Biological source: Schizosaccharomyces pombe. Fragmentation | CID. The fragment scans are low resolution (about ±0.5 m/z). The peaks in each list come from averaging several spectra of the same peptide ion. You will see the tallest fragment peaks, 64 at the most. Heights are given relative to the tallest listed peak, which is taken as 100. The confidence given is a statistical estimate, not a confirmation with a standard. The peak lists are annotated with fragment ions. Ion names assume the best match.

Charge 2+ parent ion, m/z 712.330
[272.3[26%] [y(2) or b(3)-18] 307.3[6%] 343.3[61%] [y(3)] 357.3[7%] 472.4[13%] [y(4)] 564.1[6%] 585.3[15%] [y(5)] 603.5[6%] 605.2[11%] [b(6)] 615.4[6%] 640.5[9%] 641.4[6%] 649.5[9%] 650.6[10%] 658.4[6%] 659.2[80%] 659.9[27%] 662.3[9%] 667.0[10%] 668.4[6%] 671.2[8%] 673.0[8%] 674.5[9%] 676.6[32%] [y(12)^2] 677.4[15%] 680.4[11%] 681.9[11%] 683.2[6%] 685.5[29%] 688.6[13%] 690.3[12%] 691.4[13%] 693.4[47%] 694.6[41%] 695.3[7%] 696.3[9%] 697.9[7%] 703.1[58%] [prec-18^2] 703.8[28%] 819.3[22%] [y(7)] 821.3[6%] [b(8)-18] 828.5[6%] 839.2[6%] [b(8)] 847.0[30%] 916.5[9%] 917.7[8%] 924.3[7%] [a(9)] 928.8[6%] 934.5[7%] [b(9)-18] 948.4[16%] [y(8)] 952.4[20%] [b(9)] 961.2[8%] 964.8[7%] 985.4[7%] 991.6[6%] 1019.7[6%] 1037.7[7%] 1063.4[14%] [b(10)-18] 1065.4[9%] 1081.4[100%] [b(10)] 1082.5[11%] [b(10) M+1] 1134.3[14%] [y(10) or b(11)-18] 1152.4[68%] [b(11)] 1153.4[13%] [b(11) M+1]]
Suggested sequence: AAFDAESM[+15.9949]LEAPR 99%
Modifications: oxidation on M8 | Chemical formula: C60H94N16O22S | Theoretical neutral mass: 1422.6449 Da | Share of listed intensity explained: 47% | Source protein: Dipeptidyl-peptidase 5 (SPBC1711.12, Q9P778) | Position in protein: 22-34 | Taxon: Schizosaccharomyces pombe | Order not shown by the fragments: A2-A5, S7-M8, P12-R13